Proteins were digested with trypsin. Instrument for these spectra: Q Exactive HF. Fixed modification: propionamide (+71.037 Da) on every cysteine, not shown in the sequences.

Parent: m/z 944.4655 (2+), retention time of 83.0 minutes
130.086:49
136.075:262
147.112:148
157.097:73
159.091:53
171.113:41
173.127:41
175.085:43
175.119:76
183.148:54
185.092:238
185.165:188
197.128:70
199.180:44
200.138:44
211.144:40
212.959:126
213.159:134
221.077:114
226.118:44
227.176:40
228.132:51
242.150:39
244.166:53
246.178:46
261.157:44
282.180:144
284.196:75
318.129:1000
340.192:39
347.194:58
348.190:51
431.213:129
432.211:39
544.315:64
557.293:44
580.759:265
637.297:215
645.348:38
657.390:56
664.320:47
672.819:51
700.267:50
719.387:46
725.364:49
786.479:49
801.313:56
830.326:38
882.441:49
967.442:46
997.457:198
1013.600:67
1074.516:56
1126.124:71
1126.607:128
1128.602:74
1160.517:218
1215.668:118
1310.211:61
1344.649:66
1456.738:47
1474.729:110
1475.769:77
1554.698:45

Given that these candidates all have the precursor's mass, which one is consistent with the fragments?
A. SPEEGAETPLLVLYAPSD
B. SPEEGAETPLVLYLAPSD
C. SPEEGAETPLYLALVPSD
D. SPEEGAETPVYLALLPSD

D. The number of matched b and y ions is 5 for A, 5 for B, 5 for C and 9 for D.

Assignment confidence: firm, 99%
Fragment assignments: 221.077 y2 | 318.129 y3 | 431.213 y4 | 185.092 b2 | 700.267 b7 | 801.313 b8 | 997.457 b10 | 1160.517 b11 | 1344.649 b13 | 157.097 a2 | 348.190 int. YLA | 544.315 int. PVYLA | 136.075 immonium Y